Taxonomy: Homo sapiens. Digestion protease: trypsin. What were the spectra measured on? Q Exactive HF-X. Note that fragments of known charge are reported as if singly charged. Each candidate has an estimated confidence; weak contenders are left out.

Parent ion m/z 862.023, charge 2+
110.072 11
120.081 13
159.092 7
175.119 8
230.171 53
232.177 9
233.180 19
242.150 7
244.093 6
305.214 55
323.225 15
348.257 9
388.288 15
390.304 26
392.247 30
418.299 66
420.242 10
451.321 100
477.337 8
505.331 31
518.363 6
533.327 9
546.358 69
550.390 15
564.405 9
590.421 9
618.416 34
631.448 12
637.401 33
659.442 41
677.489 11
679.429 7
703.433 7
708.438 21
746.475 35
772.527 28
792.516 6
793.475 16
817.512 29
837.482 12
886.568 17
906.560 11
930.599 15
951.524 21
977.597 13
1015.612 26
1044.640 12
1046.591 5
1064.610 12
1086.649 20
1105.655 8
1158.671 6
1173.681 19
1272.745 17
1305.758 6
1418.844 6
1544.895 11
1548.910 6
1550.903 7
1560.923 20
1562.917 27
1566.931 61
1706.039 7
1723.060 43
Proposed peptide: [TMTpro]-LQILNEAWK[TMTpro] (confidence 99%)
Calculated monoisotopic mass: 1722.0325 Da
Matched intensity: 46%
Bond coverage: 8 of 8
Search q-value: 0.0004
Measured neutral mass: 1722.031 Da
Order not fixed by the main ion series: none
Fragment matches:
110.072 11 unassigned
120.081 13 unassigned
159.092 7 W immonium
175.119 8 unassigned
230.171 53 unassigned
232.177 9 unassigned
233.180 19 unassigned
242.150 7 internal QI
244.093 6 internal NE
305.214 55 cleaved tag
323.225 15 unassigned
348.257 9 unassigned
388.288 15 unassigned
390.304 26 a1
392.247 30 unassigned
418.299 66 b1
420.242 10 unassigned
451.321 100 y1
477.337 8 unassigned
505.331 31 unassigned
518.363 6 a2
533.327 9 unassigned
546.358 69 b2
550.390 15 unassigned
564.405 9 unassigned
590.421 9 unassigned
618.416 34 unassigned
631.448 12 a3
637.401 33 y2
659.442 41 b3
677.489 11 unassigned
679.429 7 unassigned
703.433 7 unassigned
708.438 21 y3
746.475 35 unassigned
772.527 28 b4
792.516 6 unassigned
793.475 16 unassigned
817.512 29 unassigned
837.482 12 y4
886.568 17 b5
906.560 11 unassigned
930.599 15 unassigned
951.524 21 y5
977.597 13 unassigned
1015.612 26 b6
1044.640 12 unassigned
1046.591 5 y6-H2O
1064.610 12 y6
1086.649 20 b7
1105.655 8 unassigned
1158.671 6 unassigned
1173.681 19 unassigned
1272.745 17 unassigned
1305.758 6 y8
1418.844 6 unassigned
1544.895 11 unassigned
1548.910 6 unassigned
1550.903 7 unassigned
1560.923 20 unassigned
1562.917 27 unassigned
1566.931 61 unassigned
1706.039 7 unassigned
1723.060 43 unassigned